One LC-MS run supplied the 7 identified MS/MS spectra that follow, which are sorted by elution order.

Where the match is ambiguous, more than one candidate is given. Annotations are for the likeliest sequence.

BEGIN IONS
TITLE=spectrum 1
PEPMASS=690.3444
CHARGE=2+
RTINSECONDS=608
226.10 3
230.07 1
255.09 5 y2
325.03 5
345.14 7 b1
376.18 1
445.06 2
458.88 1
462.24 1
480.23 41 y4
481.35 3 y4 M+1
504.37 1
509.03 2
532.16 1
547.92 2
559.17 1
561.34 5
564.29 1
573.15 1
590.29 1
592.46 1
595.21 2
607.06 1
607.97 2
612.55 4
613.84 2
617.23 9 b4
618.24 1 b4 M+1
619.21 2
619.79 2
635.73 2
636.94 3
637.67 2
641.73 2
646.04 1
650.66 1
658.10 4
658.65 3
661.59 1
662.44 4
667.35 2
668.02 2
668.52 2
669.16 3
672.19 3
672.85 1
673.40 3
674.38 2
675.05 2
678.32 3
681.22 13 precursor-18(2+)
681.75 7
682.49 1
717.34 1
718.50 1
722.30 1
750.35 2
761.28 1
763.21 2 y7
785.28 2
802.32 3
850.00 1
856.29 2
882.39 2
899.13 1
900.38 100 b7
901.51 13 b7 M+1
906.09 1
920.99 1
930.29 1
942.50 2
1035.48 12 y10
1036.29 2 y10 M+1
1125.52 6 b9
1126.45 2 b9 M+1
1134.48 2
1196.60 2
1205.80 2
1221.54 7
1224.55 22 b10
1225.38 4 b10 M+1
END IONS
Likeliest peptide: (tmt)-N(deam)NASPADPQVH
Certainty: confident
Cleavages seen: 5 of 10 | Protein match: 33 kDa chaperonin (hslO, P0A6Y7)

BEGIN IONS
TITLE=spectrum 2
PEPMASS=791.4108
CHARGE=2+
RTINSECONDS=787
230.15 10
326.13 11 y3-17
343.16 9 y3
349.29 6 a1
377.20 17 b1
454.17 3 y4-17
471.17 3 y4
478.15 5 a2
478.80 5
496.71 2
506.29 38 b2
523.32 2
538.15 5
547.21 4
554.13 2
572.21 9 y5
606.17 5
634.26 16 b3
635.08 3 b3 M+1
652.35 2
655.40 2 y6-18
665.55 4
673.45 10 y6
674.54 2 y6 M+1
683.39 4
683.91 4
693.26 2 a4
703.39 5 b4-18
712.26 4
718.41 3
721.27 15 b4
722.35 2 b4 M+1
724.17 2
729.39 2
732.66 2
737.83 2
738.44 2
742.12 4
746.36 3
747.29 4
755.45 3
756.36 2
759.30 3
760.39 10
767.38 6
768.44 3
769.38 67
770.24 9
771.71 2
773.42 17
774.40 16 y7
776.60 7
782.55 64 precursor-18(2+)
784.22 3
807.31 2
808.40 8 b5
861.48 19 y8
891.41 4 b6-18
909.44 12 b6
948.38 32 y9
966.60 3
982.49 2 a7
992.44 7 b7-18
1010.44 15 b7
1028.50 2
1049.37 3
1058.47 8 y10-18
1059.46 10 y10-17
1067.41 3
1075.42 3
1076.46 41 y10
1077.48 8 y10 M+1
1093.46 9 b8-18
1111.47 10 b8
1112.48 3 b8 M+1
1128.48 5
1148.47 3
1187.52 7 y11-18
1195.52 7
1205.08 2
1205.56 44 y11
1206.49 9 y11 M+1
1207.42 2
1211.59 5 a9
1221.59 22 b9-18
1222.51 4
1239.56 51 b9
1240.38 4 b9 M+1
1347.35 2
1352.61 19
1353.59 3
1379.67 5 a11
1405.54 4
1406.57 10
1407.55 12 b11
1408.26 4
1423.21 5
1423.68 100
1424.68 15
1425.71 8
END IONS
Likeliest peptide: (tmt)-FEQSSTTTQPAR
Certainty: confident
Cleavages seen: 10 of 11 | Protein match: Cytochrome bd-I ubiquinol oxidase subunit 1 (cydA, P0ABJ9)

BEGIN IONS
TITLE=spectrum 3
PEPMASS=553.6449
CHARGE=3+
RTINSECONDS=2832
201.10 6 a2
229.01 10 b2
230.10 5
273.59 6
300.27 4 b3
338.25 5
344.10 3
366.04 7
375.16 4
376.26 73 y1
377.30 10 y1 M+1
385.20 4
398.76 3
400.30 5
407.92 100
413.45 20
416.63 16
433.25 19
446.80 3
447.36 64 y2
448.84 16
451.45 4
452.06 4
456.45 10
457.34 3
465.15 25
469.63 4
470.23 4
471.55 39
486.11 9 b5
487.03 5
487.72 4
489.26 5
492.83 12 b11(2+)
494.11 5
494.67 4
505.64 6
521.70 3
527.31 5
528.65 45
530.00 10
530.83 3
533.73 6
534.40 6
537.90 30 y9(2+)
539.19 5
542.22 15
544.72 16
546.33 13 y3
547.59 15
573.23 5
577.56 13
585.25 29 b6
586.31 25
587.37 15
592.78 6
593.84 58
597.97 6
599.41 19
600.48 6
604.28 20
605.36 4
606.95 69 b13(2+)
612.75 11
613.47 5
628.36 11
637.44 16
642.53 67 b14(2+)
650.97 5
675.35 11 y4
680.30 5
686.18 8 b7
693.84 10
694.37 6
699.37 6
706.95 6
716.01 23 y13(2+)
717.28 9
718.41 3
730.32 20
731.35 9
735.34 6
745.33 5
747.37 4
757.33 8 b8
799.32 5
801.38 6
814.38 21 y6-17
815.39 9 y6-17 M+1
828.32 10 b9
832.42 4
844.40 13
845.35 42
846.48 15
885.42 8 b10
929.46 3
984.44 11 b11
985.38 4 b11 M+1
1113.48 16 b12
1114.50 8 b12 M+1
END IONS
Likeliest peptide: DIADAVTAAGVEVAK(tmt)
Certainty: confident
Cleavages seen: 12 of 14 | Protein match: Large ribosomal subunit protein bL9 (rplI, P0A7R3)

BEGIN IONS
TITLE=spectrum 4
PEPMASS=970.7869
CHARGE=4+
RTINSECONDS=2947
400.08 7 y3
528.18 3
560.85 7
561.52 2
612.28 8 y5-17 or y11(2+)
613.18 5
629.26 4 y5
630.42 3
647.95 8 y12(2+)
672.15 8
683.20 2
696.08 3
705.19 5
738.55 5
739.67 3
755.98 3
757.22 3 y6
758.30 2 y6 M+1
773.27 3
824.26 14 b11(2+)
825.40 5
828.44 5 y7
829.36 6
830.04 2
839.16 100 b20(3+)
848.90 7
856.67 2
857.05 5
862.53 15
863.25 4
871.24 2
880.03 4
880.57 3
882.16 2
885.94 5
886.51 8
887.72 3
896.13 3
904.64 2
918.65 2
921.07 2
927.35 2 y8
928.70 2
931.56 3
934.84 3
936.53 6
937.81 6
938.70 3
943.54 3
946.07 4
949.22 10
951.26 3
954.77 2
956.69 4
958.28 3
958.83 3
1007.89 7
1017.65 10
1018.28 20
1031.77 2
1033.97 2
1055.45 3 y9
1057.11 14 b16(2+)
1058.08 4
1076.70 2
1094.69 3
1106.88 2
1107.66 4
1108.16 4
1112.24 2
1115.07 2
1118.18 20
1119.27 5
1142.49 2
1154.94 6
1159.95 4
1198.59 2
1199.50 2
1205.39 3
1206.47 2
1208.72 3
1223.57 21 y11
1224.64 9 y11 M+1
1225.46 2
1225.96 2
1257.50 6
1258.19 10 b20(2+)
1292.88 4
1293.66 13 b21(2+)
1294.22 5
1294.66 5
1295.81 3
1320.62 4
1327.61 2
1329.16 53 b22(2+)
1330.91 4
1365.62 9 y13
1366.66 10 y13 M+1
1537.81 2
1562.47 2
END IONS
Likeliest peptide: (tmt)-FEVGTK(tmt)PVTQTPQAAVTSN(deam)VAAPAQVAQTQPQR
Certainty: fairly confident
Cleavages seen: 11 of 32 | Protein match: Chromosomal replication initiator protein DnaA (dnaA, P03004)

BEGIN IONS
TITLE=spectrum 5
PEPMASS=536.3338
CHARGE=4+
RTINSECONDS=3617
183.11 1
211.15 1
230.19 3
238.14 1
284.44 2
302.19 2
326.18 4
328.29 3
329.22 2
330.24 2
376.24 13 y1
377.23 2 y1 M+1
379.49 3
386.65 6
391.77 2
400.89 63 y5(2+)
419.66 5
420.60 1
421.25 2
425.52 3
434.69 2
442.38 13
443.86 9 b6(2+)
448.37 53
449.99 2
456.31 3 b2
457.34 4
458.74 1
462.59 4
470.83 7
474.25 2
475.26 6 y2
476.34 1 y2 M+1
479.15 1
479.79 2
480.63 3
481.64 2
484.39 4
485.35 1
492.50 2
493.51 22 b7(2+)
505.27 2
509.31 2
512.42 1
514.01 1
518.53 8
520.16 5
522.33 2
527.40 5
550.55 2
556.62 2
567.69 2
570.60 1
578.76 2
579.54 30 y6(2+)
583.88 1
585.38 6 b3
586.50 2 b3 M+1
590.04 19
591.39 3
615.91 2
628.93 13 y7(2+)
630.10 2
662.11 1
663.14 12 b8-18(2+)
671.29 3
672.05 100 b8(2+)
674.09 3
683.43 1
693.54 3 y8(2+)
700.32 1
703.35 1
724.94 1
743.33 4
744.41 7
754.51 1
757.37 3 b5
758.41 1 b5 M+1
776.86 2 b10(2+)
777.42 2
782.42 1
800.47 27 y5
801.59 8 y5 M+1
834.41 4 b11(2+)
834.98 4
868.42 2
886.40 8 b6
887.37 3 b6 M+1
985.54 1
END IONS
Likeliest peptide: (tmt)-ILEN(deam)GEVK(tmt)PLDVK(tmt)
Certainty: fairly confident
Cleavages seen: 9 of 12 | Protein match: Co-chaperonin GroES (groES, P0A6G1)

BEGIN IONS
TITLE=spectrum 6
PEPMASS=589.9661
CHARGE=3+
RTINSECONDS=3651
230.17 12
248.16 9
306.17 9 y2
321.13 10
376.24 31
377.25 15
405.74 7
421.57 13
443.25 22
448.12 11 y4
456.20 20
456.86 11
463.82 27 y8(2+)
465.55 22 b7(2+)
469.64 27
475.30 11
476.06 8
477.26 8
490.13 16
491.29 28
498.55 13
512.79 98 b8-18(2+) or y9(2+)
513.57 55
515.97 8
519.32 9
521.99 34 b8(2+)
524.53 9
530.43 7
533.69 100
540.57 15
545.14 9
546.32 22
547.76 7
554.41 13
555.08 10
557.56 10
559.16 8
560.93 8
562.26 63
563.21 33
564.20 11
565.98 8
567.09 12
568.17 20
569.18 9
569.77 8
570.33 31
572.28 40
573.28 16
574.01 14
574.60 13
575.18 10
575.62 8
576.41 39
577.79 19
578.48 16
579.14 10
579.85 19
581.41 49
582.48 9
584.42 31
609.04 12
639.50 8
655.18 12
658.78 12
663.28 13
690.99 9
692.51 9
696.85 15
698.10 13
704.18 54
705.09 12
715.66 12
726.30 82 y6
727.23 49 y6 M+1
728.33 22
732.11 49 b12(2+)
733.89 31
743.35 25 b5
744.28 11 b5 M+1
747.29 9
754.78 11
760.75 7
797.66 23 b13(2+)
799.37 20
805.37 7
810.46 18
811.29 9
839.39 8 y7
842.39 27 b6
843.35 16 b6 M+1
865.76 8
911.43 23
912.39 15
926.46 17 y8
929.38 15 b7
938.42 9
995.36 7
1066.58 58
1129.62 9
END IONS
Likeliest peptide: (tmt)-PDSDVVSIYDAAMR
Certainty: confident
Cleavages seen: 7 of 13 | Protein match: Aconitate hydratase A (acnA, P25516)

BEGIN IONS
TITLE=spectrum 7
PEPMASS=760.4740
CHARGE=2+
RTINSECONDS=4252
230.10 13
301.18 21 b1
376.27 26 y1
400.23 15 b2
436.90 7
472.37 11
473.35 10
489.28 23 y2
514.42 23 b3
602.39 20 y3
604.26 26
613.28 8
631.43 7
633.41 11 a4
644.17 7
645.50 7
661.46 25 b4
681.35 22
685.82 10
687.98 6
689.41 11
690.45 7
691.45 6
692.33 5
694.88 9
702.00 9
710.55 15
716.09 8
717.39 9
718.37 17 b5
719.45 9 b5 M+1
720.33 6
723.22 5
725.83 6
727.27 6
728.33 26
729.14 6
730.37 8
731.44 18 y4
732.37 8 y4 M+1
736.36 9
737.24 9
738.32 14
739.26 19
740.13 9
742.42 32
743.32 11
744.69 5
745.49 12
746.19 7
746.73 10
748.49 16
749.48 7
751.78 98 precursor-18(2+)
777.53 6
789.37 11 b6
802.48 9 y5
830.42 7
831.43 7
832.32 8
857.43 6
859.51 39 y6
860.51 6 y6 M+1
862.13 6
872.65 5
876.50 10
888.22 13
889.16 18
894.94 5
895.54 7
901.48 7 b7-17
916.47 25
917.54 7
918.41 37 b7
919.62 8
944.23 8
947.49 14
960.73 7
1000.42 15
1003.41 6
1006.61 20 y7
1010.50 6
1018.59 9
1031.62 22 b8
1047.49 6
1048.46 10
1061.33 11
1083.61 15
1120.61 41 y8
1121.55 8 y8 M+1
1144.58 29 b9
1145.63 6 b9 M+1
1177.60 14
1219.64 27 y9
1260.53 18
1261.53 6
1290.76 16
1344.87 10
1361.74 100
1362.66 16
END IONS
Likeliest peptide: (tmt)-AVNFGAEILK(tmt)
Certainty: confident
Cleavages seen: 9 of 9 | Protein match: Transaldolase A (talA, P0A869)

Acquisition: The biological material was derived from Escherichia coli. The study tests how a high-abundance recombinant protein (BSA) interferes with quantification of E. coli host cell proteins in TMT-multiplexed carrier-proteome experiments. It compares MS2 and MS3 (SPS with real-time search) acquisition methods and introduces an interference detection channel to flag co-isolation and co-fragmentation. The sample: strain: DH5-alpha; material: cell lysate digest; medium: LB broth. Proteins were digested with trypsin. MS instrument: Orbitrap Fusion | fragmentation: CID. Fragment masses are of low resolution, good to about 0.5 m/z.